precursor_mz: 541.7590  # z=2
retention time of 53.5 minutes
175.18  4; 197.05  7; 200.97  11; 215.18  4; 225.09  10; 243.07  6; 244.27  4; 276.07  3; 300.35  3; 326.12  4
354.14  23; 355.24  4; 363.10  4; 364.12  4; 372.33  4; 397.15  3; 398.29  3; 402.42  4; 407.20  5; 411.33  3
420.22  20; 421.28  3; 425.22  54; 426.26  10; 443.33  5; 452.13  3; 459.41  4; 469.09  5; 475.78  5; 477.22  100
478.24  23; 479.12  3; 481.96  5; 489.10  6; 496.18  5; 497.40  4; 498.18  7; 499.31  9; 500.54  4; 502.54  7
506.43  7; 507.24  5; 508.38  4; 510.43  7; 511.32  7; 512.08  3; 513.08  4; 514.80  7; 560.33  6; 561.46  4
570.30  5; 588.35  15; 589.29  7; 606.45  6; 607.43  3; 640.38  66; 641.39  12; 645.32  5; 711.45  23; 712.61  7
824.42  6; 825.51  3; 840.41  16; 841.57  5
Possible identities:
  ELEAYGGSTR - near certain, 99%
Formula: C45H71N13O18; Monoisotopic mass: 1081.5040 Da; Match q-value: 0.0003; Measured neutral mass: 1081.503 Da; Order taken from the database: E1-L2, G7-T9
Annotation:
175.18  4 y1+; 197.05  7 unknown; 200.97  11 unknown; 215.18  4 a2+; 225.09  10 b2-H2O+; 243.07  6 b2+; 244.27  4 unknown; 276.07  3 unknown; 300.35  3 unknown; 326.12  4 unknown
354.14  23 b3-H2O+; 355.24  4 b3-H2O+ 13C; 363.10  4 unknown; 364.12  4 unknown; 372.33  4 b3+; 397.15  3 unknown; 398.29  3 unknown; 402.42  4 unknown; 407.20  5 unknown; 411.33  3 unknown
420.22  20 y4+; 421.28  3 y4+ 13C; 425.22  54 b4-H2O+; 426.26  10 b4-H2O+ 13C; 443.33  5 b4+; 452.13  3 unknown; 459.41  4 unknown; 469.09  5 unknown; 475.78  5 unknown; 477.22  100 y5+
478.24  23 y5+ 13C; 479.12  3 unknown; 481.96  5 unknown; 489.10  6 unknown; 496.18  5 unknown; 497.40  4 unknown; 498.18  7 unknown; 499.31  9 unknown; 500.54  4 unknown; 502.54  7 unknown
506.43  7 unknown; 507.24  5 unknown; 508.38  4 unknown; 510.43  7 unknown; 511.32  7 unknown; 512.08  3 unknown; 513.08  4 unknown; 514.80  7 unknown; 560.33  6 unknown; 561.46  4 unknown
570.30  5 unknown; 588.35  15 b5-H2O+; 589.29  7 b5-H2O+ 13C; 606.45  6 unknown; 607.43  3 unknown; 640.38  66 y6+; 641.39  12 y6+ 13C; 645.32  5 b6-H2O+; 711.45  23 y7+; 712.61  7 y7+ 13C
824.42  6 unknown; 825.51  3 unknown; 840.41  16 y8+; 841.57  5 y8+ 13C

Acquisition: The study covers Triticum aestivum and [Pennisetum] glaucum subsp. monodii. Comparative physiological and proteomic study of drought stress responses in drought-tolerant and susceptible genotypes of pearl millet (843-22B, ICTP8203) and wheat (White Fife, TRI 5630). Roots, leaves and seeds were collected from well-watered control and drought-stressed plants with four biological replicates per condition to define stay-green and senescence proteome signatures. Experimental condition: extract: total protein, SDS-PAGE pre-fractionated, in-gel tryptic digest. The proteins underwent trypsin digestion. Which instrument and fragmentation? LTQ Orbitrap Elite and CID. The fragment scans are low resolution (about ±0.5 m/z).